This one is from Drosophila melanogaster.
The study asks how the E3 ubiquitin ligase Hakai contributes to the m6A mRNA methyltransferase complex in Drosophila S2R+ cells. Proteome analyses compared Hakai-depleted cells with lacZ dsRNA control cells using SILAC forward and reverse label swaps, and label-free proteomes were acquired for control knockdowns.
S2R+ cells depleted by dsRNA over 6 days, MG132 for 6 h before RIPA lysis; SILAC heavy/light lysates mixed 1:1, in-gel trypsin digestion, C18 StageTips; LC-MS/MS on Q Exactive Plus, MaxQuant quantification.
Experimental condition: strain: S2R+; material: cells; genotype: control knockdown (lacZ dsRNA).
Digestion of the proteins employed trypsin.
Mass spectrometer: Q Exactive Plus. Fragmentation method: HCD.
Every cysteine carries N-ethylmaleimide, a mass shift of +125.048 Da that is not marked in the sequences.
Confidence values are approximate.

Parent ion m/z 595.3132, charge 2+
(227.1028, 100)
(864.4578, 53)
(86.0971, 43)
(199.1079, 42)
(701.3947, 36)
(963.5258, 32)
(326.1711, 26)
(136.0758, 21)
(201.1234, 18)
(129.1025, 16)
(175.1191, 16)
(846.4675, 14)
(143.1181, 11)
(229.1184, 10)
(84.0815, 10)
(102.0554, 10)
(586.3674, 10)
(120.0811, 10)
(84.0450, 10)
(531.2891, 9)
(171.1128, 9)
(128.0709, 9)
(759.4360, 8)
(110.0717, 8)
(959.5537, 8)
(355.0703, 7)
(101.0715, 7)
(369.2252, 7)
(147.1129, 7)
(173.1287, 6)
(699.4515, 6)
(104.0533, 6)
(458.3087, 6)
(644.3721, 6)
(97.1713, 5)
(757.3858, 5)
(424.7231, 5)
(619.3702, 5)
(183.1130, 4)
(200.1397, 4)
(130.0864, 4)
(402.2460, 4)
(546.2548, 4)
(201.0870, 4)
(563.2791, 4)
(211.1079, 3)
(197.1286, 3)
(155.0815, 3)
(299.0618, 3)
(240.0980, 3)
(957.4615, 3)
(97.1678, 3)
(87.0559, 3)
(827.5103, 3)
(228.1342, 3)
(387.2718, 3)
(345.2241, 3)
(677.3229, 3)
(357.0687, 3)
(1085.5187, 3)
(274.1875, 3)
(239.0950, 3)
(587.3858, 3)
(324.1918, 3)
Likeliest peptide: (+26)-AEVYGIEQVR
Chance of being right: 0.80
Matched peaks: 84.0450 imm. E-H2O, 86.0971 imm. L/I, 101.0715 imm. Q, 102.0554 imm. E, 136.0758 imm. Y, 143.1181 int(GI-CO), 171.1128 int(GI), 175.1191 y_1+, 199.1079 a_2+, 200.1397 int(QV-CO), 201.1234 int(EV-CO), 211.1079 int(EV-H2O), 227.1028 b_2+, 228.1342 int(QV), 229.1184 int(EV), 274.1875 y_2+, 326.1711 b_3+, 402.2460 y_3+, 531.2891 y_4+, 546.2548 b_5+, 644.3721 y_5+, 701.3947 y_6+, 864.4578 y_7+, 963.5258 y_8+